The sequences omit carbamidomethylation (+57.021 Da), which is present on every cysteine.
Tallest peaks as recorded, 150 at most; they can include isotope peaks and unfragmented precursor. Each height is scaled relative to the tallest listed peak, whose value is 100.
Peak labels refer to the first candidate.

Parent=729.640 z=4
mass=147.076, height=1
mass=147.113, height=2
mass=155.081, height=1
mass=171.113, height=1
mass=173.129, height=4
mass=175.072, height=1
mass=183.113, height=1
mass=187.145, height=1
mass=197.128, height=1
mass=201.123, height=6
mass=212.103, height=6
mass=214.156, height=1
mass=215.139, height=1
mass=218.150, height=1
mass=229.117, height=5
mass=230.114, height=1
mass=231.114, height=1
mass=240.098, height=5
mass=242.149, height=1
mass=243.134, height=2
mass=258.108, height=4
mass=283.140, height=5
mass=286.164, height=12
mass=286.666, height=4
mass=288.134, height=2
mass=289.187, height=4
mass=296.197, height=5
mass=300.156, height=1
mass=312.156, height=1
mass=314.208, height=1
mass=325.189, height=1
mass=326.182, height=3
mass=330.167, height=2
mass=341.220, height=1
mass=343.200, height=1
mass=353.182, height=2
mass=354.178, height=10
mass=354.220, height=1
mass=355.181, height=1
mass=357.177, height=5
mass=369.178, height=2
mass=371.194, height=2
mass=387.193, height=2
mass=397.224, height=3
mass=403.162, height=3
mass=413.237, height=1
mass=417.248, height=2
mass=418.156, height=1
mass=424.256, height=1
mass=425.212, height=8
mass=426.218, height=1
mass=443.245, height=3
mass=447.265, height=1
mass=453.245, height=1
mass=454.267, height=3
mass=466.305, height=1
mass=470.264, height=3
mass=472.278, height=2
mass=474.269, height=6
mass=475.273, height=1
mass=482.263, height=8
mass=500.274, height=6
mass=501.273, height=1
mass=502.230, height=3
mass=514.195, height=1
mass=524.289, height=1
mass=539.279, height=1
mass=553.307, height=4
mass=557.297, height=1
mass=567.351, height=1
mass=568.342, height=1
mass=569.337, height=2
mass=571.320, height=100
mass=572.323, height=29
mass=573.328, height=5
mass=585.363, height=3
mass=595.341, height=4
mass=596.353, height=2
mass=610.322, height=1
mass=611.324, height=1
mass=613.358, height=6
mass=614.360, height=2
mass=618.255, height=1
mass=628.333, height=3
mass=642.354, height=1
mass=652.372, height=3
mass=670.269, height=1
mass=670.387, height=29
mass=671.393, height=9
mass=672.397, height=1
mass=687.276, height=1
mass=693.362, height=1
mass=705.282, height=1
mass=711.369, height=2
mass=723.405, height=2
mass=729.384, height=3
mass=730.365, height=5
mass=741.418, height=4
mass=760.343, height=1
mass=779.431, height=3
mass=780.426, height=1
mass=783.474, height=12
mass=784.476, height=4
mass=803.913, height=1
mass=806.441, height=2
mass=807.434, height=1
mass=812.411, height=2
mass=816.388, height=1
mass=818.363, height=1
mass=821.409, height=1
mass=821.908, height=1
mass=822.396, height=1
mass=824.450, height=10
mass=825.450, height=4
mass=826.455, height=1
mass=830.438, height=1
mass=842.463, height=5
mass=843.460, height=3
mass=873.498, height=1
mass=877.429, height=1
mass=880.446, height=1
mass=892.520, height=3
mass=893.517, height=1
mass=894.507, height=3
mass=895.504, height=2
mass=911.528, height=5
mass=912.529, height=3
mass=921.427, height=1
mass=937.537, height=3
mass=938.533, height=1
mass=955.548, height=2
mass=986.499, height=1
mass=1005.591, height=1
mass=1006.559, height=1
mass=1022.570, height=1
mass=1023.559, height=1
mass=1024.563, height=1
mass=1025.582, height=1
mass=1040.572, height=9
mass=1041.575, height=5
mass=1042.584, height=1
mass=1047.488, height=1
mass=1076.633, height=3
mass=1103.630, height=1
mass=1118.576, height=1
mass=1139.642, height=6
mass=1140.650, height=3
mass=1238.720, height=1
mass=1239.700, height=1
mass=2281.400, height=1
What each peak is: 147.076 is int(SS-CO), 147.113 is y1, 155.081 is int(PG), 171.113 is int(GI), 173.129 is a2, 175.072 is int(SS), 183.113 is b2-H2O, 187.145 is int(TL-CO), 197.128 is int(VP), 201.123 is b2, 212.103 is int(PGG), 214.156 is int(QL-CO), 215.139 is int(TL), 218.150 is y2, 229.117 is int(VE), 230.114 is int(GAT), 240.098 is int(EQ-H2O), 242.149 is int(QL), 243.134 is int(LE), 258.108 is int(EQ), 283.140 is int(PGGA), 286.164 is y7²⁺, 286.666 is y7²⁺+i, 289.187 is y3, 296.197 is b3-H2O, 300.156 is int(LEG), 312.156 is int(SLE-H2O), 314.208 is b3, 330.167 is int(SLE), 341.220 is int(QLV), 343.200 is y4-NH3, 353.182 is int(EQL-H2O), 354.178 is int(PGGAA), 355.181 is int(PGGAA)+i, 357.177 is int(VEQ), 371.194 is int(EQL), 413.237 is int(LEGI), 417.248 is y5, 418.156 is int(SSQD), 425.212 is int(PGGAAA), 426.218 is int(PGGAAA)+i, 443.245 is b4, 470.264 is int(VEQL), 472.278 is a5, 474.269 is y6, 475.273 is y6+i, 482.263 is b5-H2O, 500.274 is b5, 501.273 is b5+i, 571.320 is y7, 572.323 is y7+i, 573.328 is y7+2i, 585.363 is a6, 595.341 is b6-H2O, 613.358 is b6, 614.360 is b6+i, 652.372 is b7-H2O, 670.387 is b7, 671.393 is b7+i, 672.397 is b7+2i, 723.405 is b8-H2O, 741.418 is b8, 783.474 is y9, 784.476 is y9+i, 824.450 is b9-H2O, 825.450 is b9-H2O+i, 826.455 is b9-H2O+2i, 842.463 is b9, 843.460 is b9+i, 894.507 is y10-NH3, 895.504 is y10-NH3+i, 911.528 is y10, 912.529 is y10+i, 937.537 is b10-H2O, 938.533 is b10-H2O+i, 955.548 is b10, 1022.570 is y11-H2O, 1023.559 is y11-NH3, 1024.563 is b11-H2O, 1040.572 is y11, 1041.575 is y11+i, 1042.584 is y11+2i, 1139.642 is y12, 1140.650 is y12+i, 1238.720 is y13
Best candidate: LSLEGIGATLSSQDGFTVVEQLVPGGAAAK
Match confidence: 99%
Modified residues: none | Formula: C128H211N33O44 | Calculated monoisotopic mass: 2914.5288 Da | Matched intensity: 81% | Order taken from the database: L1-S2, S11-T17, L22-V23, G26-A27
Likely co-fragmented peptide: TPLAAIIGFSDLLK [z=2] - 454.267 is b5, 567.351 is b6, 779.431 is y7, 892.520 is y8, 1076.633 is y10

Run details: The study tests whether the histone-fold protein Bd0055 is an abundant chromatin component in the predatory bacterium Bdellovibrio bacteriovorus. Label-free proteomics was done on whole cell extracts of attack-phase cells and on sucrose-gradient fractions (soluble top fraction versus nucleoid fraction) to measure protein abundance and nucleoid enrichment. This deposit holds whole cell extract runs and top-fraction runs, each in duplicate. Conditions of this sample: organism: Bdellovibrio bacteriovorus; material: cells; extract: whole cell extract; method: Q Exactive, HCD, 120 min gradient. Cleaved with trypsin. Fragmentation mode: HCD.